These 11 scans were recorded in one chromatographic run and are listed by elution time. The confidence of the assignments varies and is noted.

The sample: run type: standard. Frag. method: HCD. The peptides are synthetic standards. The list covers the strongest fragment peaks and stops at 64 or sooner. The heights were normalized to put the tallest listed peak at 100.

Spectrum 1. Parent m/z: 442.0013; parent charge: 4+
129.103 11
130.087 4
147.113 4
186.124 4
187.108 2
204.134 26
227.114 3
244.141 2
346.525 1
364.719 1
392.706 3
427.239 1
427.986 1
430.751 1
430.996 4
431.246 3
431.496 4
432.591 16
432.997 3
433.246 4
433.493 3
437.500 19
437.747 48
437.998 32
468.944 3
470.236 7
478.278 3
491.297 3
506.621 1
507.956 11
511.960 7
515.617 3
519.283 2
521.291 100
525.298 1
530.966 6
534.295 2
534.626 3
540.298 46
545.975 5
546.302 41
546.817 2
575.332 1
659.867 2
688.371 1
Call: SRPETGRPRPKGLEGK (prob. 0.90)
Formula: C74H129N27O23
Bonds covered: 7 of 15
Annotated peaks: 129.10: y1-H2O, 130.09: y1-NH3, 147.11: y1, 186.12: y2-H2O, 187.11: y2-NH3, 204.13: y2, 227.11: b2-NH3, 244.14: b2, 346.53: b9^3, 364.72: y7^2, 392.71: b7^2, 432.59: y12^3, 437.50: precursor-H2O^4, 437.75: precursor-NH3^4, 438.00: precursor-NH3^4 M+1, 470.24: b4, 478.28: b13^3, 491.30: y9^2, 507.96: y14^3, 519.28: b9^2, 521.29: b14^3, 540.30: b15^3

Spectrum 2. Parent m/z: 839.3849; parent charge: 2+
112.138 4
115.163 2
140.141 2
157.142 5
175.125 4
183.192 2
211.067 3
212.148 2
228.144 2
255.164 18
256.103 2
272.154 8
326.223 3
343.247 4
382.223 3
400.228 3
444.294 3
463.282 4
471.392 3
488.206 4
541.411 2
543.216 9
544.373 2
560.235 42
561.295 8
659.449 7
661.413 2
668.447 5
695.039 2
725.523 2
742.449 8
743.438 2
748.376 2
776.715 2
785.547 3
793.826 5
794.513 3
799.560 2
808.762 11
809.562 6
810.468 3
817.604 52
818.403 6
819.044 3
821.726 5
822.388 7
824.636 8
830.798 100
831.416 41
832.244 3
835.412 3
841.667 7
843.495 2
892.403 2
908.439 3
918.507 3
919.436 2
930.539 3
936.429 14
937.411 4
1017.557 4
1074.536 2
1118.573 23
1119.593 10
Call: RAGC[+57.0215]DTSSTPSNTAPR (prob. 0.60)
Annotated peaks: 228.14: b2, 560.24: b5

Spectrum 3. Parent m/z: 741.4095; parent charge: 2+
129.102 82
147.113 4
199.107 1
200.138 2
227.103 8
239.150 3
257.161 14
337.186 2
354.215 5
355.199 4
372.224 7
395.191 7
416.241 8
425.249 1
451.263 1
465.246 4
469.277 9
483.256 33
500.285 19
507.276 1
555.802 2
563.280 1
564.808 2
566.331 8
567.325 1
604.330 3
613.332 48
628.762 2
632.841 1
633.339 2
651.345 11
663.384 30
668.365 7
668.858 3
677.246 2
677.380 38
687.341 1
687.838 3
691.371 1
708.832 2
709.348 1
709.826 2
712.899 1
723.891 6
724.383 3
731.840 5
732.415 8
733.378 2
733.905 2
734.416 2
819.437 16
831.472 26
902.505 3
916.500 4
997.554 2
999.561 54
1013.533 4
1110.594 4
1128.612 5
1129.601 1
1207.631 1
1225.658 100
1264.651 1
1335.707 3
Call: GAKPEPAPAPPPPGAK (prob. 0.99)
Formula: C68H108N18O19
Bonds covered: 15 of 15
Annotated peaks: 129.10: y1-H2O, 147.11: y1, 199.11: PE-CO internal, 200.14: y2-H2O, 227.10: PE internal, 239.15: b3-H2O, 257.16: b3, 337.19: b4-NH3, 354.22: b4, 355.20: y4-NH3, 372.22: y4, 395.19: PEPA internal, 416.24: y9^2, 465.25: b5-H2O, 469.28: y5, 483.26: b5, 500.29: y11^2, 507.28: b11^2, 555.80: b12^2, 563.28: b6-NH3, 564.81: y12^2, 566.33: y6, 604.33: b13^2, 613.33: y13^2, 632.84: b14^2, 633.34: b7-H2O, 651.35: b7, 663.38: y7, 677.38: y14^2, 712.90: y15^2, 734.42: y8, 819.44: b9, 831.47: y9, 902.51: y10, 999.56: y11, 1013.53: b11, 1110.59: b12, 1128.61: y12, 1225.66: y13, 1335.71: b15

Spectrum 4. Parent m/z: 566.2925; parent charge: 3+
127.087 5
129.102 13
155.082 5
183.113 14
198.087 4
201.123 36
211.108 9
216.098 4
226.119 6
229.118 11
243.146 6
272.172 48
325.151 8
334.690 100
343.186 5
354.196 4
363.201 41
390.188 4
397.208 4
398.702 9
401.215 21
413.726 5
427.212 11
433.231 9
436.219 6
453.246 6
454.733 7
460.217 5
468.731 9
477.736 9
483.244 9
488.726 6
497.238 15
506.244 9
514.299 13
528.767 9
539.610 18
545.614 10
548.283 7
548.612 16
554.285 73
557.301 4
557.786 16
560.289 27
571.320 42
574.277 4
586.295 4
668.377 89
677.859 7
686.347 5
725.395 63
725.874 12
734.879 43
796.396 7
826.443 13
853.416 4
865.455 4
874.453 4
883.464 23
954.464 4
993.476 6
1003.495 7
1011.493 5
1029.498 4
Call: EVNKSQQGTGPGLEPR (prob. 0.99)
Formula: C70H117N23O26
Bonds covered: 11 of 15
Annotated peaks: 127.09: GP-CO internal, 155.08: GP internal, 198.09: SQ-H2O internal, 201.12: a2, 211.11: b2-H2O, 216.10: SQ internal, 229.12: b2, 243.15: NK internal, 272.17: y2, 325.15: b3-H2O, 334.69: y6^2, 354.20: y7-H2O^2, 363.20: y7^2, 397.21: PGLE internal, 398.70: b7-H2O^2, 401.22: y3, 413.73: y8^2, 427.21: b8-H2O^2, 433.23: y9-H2O^2, 436.22: b8^2, 453.25: b4-H2O, 477.74: b9-H2O^2, 506.24: b10-H2O^2, 514.30: y4, 560.29: precursor-H2O^3, 571.32: y5, 668.38: y6, 677.86: y13^2, 686.35: b6, 725.40: y7, 725.87: y14-H2O^2, 734.88: y14^2, 796.40: b7-H2O, 826.44: y8, 853.42: b8-H2O, 865.46: y9-H2O, 883.46: y9, 954.46: b9-H2O, 1011.49: b10-H2O, 1029.50: b10

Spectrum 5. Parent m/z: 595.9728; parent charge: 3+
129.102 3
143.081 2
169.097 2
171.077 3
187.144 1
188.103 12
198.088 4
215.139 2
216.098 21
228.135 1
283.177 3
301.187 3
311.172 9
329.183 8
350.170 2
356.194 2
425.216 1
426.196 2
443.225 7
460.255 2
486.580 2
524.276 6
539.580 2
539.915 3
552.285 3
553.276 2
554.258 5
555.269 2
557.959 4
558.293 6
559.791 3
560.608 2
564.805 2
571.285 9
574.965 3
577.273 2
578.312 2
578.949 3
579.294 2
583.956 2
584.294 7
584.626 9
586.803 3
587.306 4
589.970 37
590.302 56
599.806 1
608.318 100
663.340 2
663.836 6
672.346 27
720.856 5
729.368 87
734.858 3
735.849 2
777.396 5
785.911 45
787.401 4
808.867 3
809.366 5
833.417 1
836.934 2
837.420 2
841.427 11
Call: NTLNQPC[+57.0215]SGSVSLRPR (prob. 0.90)
Formula: C72H124N26O25S
Bonds covered: 6 of 15
Annotated peaks: 187.14: TL-CO internal, 188.10: a2, 198.09: b2-H2O, 215.14: TL internal, 216.10: b2, 228.14: LN internal, 301.19: a3, 311.17: b3-H2O, 329.18: b3, 356.19: LNQ internal, 425.22: b4-H2O, 426.20: b4-NH3, 443.23: b4, 486.58: y13^3, 524.28: y14^3, 553.28: b5-H2O, 554.26: b5-NH3, 557.96: y15^3, 558.29: y15^3 M+1, 559.79: y10^2, 571.29: b5, 589.97: precursor-H2O^3, 590.30: precursor-NH3^3, 599.81: y11-NH3^2, 608.32: y11^2, 663.34: y12-H2O^2, 663.84: y12-NH3^2, 672.35: y12^2, 720.86: y13-NH3^2, 729.37: y13^2, 777.40: y14-NH3^2, 785.91: y14^2

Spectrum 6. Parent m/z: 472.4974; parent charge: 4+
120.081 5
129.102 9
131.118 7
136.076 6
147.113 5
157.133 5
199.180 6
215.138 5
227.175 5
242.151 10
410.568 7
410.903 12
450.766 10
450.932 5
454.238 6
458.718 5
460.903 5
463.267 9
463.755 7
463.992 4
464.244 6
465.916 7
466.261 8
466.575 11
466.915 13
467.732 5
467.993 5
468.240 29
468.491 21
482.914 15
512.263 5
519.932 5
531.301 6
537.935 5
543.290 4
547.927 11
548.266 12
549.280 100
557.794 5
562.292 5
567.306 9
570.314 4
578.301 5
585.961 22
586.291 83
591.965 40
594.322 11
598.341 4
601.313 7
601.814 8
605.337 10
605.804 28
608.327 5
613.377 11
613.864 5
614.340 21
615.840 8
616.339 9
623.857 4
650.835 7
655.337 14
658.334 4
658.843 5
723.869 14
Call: LQAQHVSYRELGAC[+57.0215]VR (prob. 0.90)
Formula: C80H131N27O24S
Bonds covered: 7 of 15
Annotated peaks: 136.08: immonium Y, 242.15: b2, 464.24: b8^2, 467.99: precursor-H2O^4, 468.24: precursor-NH3^4, 468.49: precursor-NH3^4 M+1, 482.91: y12^3, 549.28: y14^3, 562.29: y9^2, 578.30: b5, 591.97: y15^3, 605.80: y10^2, 655.34: y11^2, 658.33: y6-NH3, 723.87: y12^2

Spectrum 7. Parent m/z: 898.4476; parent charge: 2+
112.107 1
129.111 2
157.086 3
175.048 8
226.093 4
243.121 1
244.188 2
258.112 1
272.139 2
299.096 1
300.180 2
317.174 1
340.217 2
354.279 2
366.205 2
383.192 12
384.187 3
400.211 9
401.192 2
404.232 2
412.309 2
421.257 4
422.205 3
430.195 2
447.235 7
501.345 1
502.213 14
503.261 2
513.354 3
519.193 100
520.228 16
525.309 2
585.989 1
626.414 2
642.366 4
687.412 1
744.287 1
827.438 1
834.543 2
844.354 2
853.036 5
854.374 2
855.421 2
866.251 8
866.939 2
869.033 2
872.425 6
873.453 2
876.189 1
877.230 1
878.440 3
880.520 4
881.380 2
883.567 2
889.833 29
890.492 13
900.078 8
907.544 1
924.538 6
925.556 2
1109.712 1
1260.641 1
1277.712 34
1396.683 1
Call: RC[+57.0215]SDPAGQPSNLLPQR (prob. 0.60)
Annotated peaks: 519.19: b4, 854.37: b8-H2O, 924.54: y8, 1277.71: y12, 1396.68: b13

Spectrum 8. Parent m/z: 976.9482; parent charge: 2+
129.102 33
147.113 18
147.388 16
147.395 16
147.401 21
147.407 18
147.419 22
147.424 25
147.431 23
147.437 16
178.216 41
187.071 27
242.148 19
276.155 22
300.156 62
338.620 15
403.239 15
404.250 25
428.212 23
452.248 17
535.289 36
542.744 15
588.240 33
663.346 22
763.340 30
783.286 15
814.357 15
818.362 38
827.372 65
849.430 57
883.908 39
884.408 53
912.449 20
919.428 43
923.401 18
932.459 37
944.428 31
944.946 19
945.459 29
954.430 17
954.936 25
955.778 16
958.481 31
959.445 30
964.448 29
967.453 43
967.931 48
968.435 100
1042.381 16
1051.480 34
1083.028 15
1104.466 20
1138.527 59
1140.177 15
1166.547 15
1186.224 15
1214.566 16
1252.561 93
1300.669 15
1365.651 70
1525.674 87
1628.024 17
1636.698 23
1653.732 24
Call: DALQC[+57.0215]LNSSDWQMKEK (prob. 0.99)
Formula: C81H129N23O29S2
Bonds covered: 15 of 15
Annotated peaks: 129.10: y1-H2O, 147.11: y1, 187.07: b2, 242.15: LQ internal, 276.16: y2, 300.16: b3, 404.25: y3, 428.21: b4, 535.29: y4, 588.24: b5, 663.35: y5, 763.34: y12^2, 818.36: y13-H2O^2, 827.37: y13^2, 849.43: y6, 883.91: y14^2, 884.41: y14^2 M+1, 919.43: y15^2, 964.45: y7, 967.93: precursor-H2O^2, 968.44: precursor-NH3^2, 1051.48: y8, 1104.47: b10, 1138.53: y9, 1252.56: y10, 1365.65: y11, 1525.67: y12, 1636.70: y13-NH3, 1653.73: y13

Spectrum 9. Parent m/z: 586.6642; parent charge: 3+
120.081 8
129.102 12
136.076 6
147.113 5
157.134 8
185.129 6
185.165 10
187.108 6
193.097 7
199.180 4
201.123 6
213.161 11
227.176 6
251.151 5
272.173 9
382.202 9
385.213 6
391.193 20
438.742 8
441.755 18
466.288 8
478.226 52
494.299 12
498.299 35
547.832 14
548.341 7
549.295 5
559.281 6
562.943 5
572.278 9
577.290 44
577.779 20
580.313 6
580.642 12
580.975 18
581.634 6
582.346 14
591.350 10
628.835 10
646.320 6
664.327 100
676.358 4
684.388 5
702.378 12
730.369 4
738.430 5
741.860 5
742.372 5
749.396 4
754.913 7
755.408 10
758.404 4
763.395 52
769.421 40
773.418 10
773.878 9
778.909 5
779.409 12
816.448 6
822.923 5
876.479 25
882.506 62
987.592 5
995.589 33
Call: VRIGDDLILVSVSSER (prob. 0.90)
Formula: C75H132N22O26
Bonds covered: 7 of 15
Annotated peaks: 120.08: b2-NH3^2, 185.17: LV-CO internal, 187.11: VS internal, 199.18: LI-CO internal, 213.16: LV internal, 227.18: LI internal, 382.20: y7^2, 385.21: b7^2, 391.19: y3, 438.74: y8^2, 441.76: b8^2, 478.23: y4, 498.30: b9^2, 547.83: b10^2, 559.28: y5-H2O, 577.29: y5, 582.35: b11-H2O^2, 591.35: b11^2, 646.32: y6-H2O, 664.33: y6, 763.40: y7, 769.42: b7, 876.48: y8, 882.51: b8, 995.59: b9

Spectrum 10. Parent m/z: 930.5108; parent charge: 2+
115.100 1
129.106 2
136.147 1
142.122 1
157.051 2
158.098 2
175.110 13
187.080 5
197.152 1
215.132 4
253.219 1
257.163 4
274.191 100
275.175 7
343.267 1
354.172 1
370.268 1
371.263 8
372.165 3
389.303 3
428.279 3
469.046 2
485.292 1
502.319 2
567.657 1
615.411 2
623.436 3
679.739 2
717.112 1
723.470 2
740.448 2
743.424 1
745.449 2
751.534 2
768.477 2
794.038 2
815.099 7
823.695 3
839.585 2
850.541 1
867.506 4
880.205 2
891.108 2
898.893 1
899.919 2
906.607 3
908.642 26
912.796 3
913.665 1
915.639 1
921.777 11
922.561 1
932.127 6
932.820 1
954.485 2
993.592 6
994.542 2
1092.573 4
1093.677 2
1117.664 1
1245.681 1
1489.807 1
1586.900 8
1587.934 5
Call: TLRGPGWVSYQLLDVR (prob. 0.60)
Annotated peaks: 257.16: y2-NH3, 274.19: y2, 1489.81: y13

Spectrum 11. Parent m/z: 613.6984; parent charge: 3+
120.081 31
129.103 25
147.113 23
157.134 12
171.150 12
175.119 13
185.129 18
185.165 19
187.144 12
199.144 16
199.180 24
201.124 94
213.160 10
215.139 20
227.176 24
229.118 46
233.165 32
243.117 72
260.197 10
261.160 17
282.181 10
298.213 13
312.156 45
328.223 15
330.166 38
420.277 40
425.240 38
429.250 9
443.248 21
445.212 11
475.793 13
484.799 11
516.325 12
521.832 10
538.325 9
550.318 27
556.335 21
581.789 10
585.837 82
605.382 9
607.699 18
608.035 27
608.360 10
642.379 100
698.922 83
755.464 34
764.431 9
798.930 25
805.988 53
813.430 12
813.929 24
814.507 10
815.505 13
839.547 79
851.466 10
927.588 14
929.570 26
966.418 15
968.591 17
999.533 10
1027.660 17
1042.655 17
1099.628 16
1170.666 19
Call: DLTLLIAMEPLINVKR (prob. 0.99)
Formula: C83H147N21O23S
Bonds covered: 10 of 15
Annotated peaks: 157.13: IA-CO internal, 175.12: y1, 185.13: IA internal, 187.14: LT-CO internal, 199.18: LL-CO internal, 201.12: a2, 215.14: LT internal, 227.18: LL internal, 229.12: b2, 298.21: LIA internal, 312.16: b3-H2O, 328.22: LTL internal, 330.17: b3, 420.28: y7^2, 425.24: b4-H2O, 429.25: LIAM internal, 443.25: b4, 445.21: IAME internal, 475.79: y8-H2O^2, 484.80: y8^2, 516.33: y4, 538.33: b5-H2O, 550.32: y9^2, 556.34: b5, 585.84: y10^2, 607.70: precursor-H2O^3, 608.04: precursor-H2O^3 M+1, 642.38: y11^2, 698.92: y12^2, 755.46: y13^2, 805.99: y14^2, 839.55: y7, 968.59: y8, 1099.63: y9, 1170.67: y10